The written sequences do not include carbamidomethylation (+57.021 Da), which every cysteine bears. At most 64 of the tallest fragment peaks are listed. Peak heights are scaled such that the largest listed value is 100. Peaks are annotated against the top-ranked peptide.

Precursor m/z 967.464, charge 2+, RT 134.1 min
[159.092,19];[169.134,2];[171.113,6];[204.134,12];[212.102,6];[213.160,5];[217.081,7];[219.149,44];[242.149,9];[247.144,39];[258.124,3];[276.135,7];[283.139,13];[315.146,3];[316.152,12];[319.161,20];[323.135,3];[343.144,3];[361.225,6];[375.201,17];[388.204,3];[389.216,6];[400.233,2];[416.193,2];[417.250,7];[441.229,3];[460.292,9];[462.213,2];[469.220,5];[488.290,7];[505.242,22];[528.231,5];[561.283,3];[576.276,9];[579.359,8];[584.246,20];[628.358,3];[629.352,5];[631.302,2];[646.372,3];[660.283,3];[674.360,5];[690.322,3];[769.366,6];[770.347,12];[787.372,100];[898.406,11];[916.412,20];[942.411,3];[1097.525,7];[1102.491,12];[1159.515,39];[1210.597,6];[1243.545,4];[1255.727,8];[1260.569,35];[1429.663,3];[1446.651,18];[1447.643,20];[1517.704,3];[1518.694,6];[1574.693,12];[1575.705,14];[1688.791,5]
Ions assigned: 204.134 y(2), 319.161 y(3), 505.242 y(4), 576.276 y(5), 690.322 y(6), 787.372 y(7), 916.412 y(8), 1102.491 y(9), 1159.515 y(10), 1260.569 y(11), 1446.651 y(12), 1517.704 y(13), 1574.693 y(14), 247.144 b(2), 417.250 b(4), 488.290 b(5), 674.360 b(6), 1429.663 b(13), 769.366 y(7)-H2O, 770.347 y(7)-NH3, 898.406 y(8)-H2O, 1243.545 y(11)-NH3, 219.149 a(2), 460.292 a(5), 646.372 a(6), 171.113 int IG, 212.102 int PN, 213.160 int VI, 242.149 int IGA, 258.124 int AW, 283.139 int PNA, 315.146 int GAW, 416.193 int GAWT, 469.220 int PNAW, 584.246 int PNAWD, 159.092 W immonium, 1447.643 y(12) isotope, 1575.705 y(14) isotope
ID: FVIGAWTGWEPNAWDGK
Probability: 0.99
Mods: none | Calculated mass: 1932.9159 Da | Intensity explained: 81% | Cleavages seen: 14 of 16 | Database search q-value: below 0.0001 | Source protein: McpB (mcpB, Q6URI6) | Residues: 102-118 | Taxon: Bdellovibrio bacteriovorus | Neutral mass: 1932.913 Da

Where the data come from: Sample details: organism: Bdellovibrio bacteriovorus; material: cells; extract: whole cell extract; method: Q Exactive, HCD, 120 min gradient. Proteins were subjected to digestion with trypsin. Precursors were fragmented using HCD.